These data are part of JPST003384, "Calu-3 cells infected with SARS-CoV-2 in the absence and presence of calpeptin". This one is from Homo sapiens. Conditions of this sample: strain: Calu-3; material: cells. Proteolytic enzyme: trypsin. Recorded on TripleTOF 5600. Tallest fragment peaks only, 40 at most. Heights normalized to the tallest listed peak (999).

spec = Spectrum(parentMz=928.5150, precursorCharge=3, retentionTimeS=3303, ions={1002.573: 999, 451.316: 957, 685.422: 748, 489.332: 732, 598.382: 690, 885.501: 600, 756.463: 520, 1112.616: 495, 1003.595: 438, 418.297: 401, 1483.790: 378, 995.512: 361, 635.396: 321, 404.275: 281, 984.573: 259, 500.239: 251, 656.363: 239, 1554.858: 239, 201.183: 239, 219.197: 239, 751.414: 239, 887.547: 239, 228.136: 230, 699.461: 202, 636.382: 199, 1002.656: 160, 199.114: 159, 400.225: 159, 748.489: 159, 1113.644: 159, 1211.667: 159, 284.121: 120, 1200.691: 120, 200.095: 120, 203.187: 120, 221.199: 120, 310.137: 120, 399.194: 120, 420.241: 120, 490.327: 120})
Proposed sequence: [iTRAQ8plex]-LAPITSDPTEATAVGAVEASFK[iTRAQ8plex]
Confidence: secure
Mods: an iTRAQ 8-plex tag on the N-terminus and an iTRAQ 8-plex tag on K22 | Molecular formula: C110[13C]14H203N29[15N]2O40 | Explained intensity: 60% | Cleavages seen: 13 of 21 | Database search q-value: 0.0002 | Taxon: Homo sapiens
Peak annotations:
451.316 y1
598.382 y2
685.422 y3
756.463 y4
885.501 y5
984.573 y6
1112.616 y8
418.297 b1
489.332 b2
699.461 b4
887.547 b6
1002.573 b7
1200.691 b9
1483.790 b12-H2O
1554.858 b13-H2O